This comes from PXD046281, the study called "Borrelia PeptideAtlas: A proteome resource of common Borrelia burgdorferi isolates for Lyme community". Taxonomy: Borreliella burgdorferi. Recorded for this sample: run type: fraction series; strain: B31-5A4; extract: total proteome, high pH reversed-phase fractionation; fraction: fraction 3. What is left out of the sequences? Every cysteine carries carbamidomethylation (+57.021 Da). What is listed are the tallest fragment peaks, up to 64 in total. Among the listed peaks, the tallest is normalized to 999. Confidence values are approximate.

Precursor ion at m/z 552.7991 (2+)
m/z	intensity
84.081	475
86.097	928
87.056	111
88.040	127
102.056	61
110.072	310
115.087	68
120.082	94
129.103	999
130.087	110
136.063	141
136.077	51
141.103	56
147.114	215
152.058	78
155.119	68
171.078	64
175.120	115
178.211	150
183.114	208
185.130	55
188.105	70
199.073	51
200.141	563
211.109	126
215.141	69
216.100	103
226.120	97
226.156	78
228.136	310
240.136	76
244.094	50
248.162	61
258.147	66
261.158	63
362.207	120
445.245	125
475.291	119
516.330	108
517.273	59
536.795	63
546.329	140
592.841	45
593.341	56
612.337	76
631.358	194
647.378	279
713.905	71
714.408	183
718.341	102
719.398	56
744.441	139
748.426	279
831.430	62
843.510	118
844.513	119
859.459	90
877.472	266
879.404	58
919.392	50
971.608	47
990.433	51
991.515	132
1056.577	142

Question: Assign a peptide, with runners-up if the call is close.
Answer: INELLLDM(ox)K
Chance of being right: 90%

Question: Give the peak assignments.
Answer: imm. K-NH3 (84.081), imm. L/I (86.097), imm. N (87.056), imm. D (88.040), imm. E (102.056), y1-H2O (129.103), y1-NH3 (130.087), y1 (147.114), a2 (200.141), b2-NH3 (211.109), b2 (228.136), y6 (748.426), y7-H2O (859.459), y7 (877.472), y8 (991.515)

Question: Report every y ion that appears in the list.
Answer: y1, y6, y7 and y8.

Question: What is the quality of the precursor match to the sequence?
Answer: The m/z should be 552.8021 in theory, so the error is -5.4 ppm.

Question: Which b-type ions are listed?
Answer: b2.